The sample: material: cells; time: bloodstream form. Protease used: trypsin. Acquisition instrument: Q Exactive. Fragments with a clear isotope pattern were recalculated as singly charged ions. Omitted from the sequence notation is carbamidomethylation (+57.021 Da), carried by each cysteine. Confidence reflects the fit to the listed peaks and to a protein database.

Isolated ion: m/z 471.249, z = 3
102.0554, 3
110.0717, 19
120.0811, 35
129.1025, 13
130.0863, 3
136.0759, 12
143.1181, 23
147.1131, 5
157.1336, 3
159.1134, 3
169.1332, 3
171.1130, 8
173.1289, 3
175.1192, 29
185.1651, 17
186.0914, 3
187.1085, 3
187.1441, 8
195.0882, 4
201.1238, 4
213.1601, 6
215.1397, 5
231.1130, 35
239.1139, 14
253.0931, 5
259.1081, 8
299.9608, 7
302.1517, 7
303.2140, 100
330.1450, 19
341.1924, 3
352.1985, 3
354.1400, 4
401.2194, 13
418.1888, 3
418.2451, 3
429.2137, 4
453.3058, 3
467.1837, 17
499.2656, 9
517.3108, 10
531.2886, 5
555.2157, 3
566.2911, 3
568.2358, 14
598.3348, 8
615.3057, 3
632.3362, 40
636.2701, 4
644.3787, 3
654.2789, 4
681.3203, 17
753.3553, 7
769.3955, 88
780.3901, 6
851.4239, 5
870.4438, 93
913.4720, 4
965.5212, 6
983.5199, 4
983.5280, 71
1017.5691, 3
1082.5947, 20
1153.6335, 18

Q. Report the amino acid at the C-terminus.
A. Arginine (R)

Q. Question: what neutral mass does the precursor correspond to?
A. 1410.725 Da, where the mass equals 3 times (m/z − 1.00728).

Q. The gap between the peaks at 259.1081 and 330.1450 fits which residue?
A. Observed 71.0369, residue mass 71.0371, matched to alanine (A).

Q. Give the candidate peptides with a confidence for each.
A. [-17.0265]-QFAVITHDVDKR (almost certain)

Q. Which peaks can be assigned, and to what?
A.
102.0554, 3 n/a
110.0717, 19 Imm-H
120.0811, 35 Imm-F
129.1025, 13 n/a
130.0863, 3 n/a
136.0759, 12 n/a
143.1181, 23 internal AV-CO
147.1131, 5 n/a
157.1336, 3 n/a
159.1134, 3 n/a
169.1332, 3 n/a
171.1130, 8 internal AV
173.1289, 3 n/a
175.1192, 29 y_1
185.1651, 17 internal VI-CO
186.0914, 3 n/a
187.1085, 3 n/a
187.1441, 8 internal IT-CO
195.0882, 4 n/a
201.1238, 4 n/a
213.1601, 6 internal VI
215.1397, 5 internal IT
231.1130, 35 a_2
239.1139, 14 internal TH
253.0931, 5 internal HD
259.1081, 8 b_2
299.9608, 7 n/a
302.1517, 7 a_3
303.2140, 100 y_2
330.1450, 19 b_3
341.1924, 3 n/a
352.1985, 3 internal ITH
354.1400, 4 internal THD
401.2194, 13 y_3-NH3
418.1888, 3 n/a
418.2451, 3 y_3
429.2137, 4 b_4
453.3058, 3 n/a
467.1837, 17 n/a
499.2656, 9 n/a
517.3108, 10 y_4
531.2886, 5 n/a
555.2157, 3 n/a
566.2911, 3 n/a
568.2358, 14 n/a
598.3348, 8 n/a
615.3057, 3 y_5-NH3
632.3362, 40 y_5
636.2701, 4 n/a
644.3787, 3 n/a
654.2789, 4 n/a
681.3203, 17 n/a
753.3553, 7 n/a
769.3955, 88 y_6
780.3901, 6 n/a
851.4239, 5 n/a
870.4438, 93 y_7
913.4720, 4 n/a
965.5212, 6 y_8-H2O
983.5199, 4 n/a
983.5280, 71 y_8
1017.5691, 3 n/a
1082.5947, 20 y_9
1153.6335, 18 y_10

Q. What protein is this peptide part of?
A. Proteasome regulatory non-ATP-ase subunit 2 (Tb11.01.0960, Q384A6), residues 919 to 930.

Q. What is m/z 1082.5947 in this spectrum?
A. The identity of the m/z 1082.5947 peak is y_9: the last 9 residues (VITHDVDKR), charge 1+.

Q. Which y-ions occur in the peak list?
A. y1, y2, y3, y4, y5, y6, y7, y8, y9 and y10.